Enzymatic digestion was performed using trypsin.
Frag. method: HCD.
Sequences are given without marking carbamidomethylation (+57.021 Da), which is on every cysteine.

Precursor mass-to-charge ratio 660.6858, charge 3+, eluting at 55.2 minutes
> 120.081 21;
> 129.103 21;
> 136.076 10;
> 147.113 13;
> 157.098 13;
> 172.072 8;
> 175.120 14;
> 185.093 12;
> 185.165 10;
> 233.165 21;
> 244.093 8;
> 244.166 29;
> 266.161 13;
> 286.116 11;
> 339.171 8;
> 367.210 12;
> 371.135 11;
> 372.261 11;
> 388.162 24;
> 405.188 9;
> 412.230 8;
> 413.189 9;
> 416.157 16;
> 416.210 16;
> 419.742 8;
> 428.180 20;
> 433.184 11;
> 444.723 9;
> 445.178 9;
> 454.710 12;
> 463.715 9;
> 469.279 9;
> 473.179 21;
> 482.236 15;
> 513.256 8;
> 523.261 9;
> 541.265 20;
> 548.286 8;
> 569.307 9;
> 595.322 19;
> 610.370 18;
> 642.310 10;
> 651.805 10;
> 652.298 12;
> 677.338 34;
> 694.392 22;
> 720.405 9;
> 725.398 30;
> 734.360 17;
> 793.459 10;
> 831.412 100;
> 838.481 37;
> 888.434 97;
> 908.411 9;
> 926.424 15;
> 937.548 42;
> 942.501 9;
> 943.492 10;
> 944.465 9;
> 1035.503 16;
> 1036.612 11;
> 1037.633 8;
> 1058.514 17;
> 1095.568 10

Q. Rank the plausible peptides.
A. PSNELTNSTVVIDTHKPK - 0.99

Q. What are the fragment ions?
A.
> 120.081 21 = unassigned;
> 129.103 21 = y1-H2O+;
> 136.076 10 = unassigned;
> 147.113 13 = y1+;
> 157.098 13 = a2+;
> 172.072 8 = unassigned;
> 175.120 14 = unassigned;
> 185.093 12 = b2+;
> 185.165 10 = unassigned;
> 233.165 21 = unassigned;
> 244.093 8 = unassigned;
> 244.166 29 = y2+;
> 266.161 13 = unassigned;
> 286.116 11 = unassigned;
> 339.171 8 = unassigned;
> 367.210 12 = THK internal;
> 371.135 11 = unassigned;
> 372.261 11 = y3+;
> 388.162 24 = unassigned;
> 405.188 9 = unassigned;
> 412.230 8 = unassigned;
> 413.189 9 = unassigned;
> 416.157 16 = unassigned;
> 416.210 16 = unassigned;
> 419.742 8 = y7++;
> 428.180 20 = b4+;
> 433.184 11 = unassigned;
> 444.723 9 = unassigned;
> 445.178 9 = unassigned;
> 454.710 12 = unassigned;
> 463.715 9 = unassigned;
> 469.279 9 = y8++;
> 473.179 21 = unassigned;
> 482.236 15 = DTHK internal;
> 513.256 8 = unassigned;
> 523.261 9 = b5-H2O+;
> 541.265 20 = b5+;
> 548.286 8 = unassigned;
> 569.307 9 = unassigned;
> 595.322 19 = unassigned;
> 610.370 18 = y5+;
> 642.310 10 = b6+;
> 651.805 10 = unassigned;
> 652.298 12 = unassigned;
> 677.338 34 = unassigned;
> 694.392 22 = unassigned;
> 720.405 9 = y13++;
> 725.398 30 = y6+;
> 734.360 17 = unassigned;
> 793.459 10 = unassigned;
> 831.412 100 = unassigned;
> 838.481 37 = y7+;
> 888.434 97 = unassigned;
> 908.411 9 = unassigned;
> 926.424 15 = b9-H2O+;
> 937.548 42 = y8+;
> 942.501 9 = unassigned;
> 943.492 10 = unassigned;
> 944.465 9 = unassigned;
> 1035.503 16 = unassigned;
> 1036.612 11 = y9+;
> 1037.633 8 = unassigned;
> 1058.514 17 = unassigned;
> 1095.568 10 = unassigned

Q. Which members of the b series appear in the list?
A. b2, b4, b5 and b6.

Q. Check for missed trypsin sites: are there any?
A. Zero.

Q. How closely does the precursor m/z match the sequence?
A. Error in ppm: +1.6 (calculated m/z 660.6847).